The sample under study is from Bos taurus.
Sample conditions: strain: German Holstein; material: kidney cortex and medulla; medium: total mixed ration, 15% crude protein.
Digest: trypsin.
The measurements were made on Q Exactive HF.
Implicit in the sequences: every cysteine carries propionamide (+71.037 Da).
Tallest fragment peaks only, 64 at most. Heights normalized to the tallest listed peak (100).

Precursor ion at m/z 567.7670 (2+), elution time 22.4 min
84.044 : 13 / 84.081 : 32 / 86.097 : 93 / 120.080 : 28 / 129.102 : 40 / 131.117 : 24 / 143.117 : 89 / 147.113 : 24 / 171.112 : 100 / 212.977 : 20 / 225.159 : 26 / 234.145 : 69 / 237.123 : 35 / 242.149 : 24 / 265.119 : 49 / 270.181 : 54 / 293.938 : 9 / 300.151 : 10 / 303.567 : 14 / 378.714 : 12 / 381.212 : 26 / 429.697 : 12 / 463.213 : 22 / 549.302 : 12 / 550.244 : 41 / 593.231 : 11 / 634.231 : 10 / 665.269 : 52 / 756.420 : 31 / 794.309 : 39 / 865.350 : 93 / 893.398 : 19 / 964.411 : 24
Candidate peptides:
1) GLVAEDSGGDSK (almost certain)
Mods: none
Monoisotopic mass: 1133.5200 Da
Mass error: -0.5 ppm
Protein match: N-alpha-acetyltransferase 10 (NAA10, Q2KI14)
Position in protein: 199-210
Neutral mass: 1133.519 Da
Residues whose order the peaks leave open: G1-L2, G8-D10
Peaks accounted for:
84.044 : 13 imm. E-H2O / 84.081 : 32 imm. K-NH3 / 86.097 : 93 imm. L/I / 120.080 : 28 unknown / 129.102 : 40 y1-H2O / 131.117 : 24 unknown / 143.117 : 89 a2 / 147.113 : 24 y1 / 171.112 : 100 b2 / 212.977 : 20 unknown / 225.159 : 26 unknown / 234.145 : 69 y2 / 237.123 : 35 unknown / 242.149 : 24 unknown / 265.119 : 49 unknown / 270.181 : 54 b3 / 293.938 : 9 unknown / 300.151 : 10 unknown / 303.567 : 14 unknown / 378.714 : 12 unknown / 381.212 : 26 unknown / 429.697 : 12 unknown / 463.213 : 22 y5 / 549.302 : 12 unknown / 550.244 : 41 y6 / 593.231 : 11 unknown / 634.231 : 10 unknown / 665.269 : 52 y7 / 756.420 : 31 unknown / 794.309 : 39 y8 / 865.350 : 93 y9 / 893.398 : 19 unknown / 964.411 : 24 y10